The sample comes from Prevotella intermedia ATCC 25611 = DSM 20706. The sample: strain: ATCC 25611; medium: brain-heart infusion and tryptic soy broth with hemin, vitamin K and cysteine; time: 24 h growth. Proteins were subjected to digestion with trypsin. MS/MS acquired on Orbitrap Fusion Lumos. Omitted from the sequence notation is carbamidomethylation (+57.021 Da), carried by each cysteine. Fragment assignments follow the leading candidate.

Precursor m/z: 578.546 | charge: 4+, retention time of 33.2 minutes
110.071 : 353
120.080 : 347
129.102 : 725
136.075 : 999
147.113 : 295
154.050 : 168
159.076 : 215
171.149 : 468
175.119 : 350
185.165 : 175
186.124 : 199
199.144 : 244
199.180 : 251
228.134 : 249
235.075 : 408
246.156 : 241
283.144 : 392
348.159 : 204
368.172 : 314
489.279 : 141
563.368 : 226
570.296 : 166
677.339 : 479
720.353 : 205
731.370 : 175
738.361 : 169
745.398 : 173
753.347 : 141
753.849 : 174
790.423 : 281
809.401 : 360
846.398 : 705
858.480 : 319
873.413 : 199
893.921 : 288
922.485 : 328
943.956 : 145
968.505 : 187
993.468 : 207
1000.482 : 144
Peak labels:
immonium H 110.071
immonium F 120.080
y1-H2O+ 129.102
immonium Y 136.075
y1+ 147.113
a2+ 171.149
b2+ 199.144
y15++ 893.921
y8+ 993.468
y17++ 1000.482
Rank 1: VVINVYEGHLHGYGVFHENK
ID confidence: good
PTMs: none
Calculated monoisotopic mass: 2310.1546 Da
Explained intensity: 34%
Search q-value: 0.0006
Order taken from the database: N4-V5, Y6-G12, Y13-N19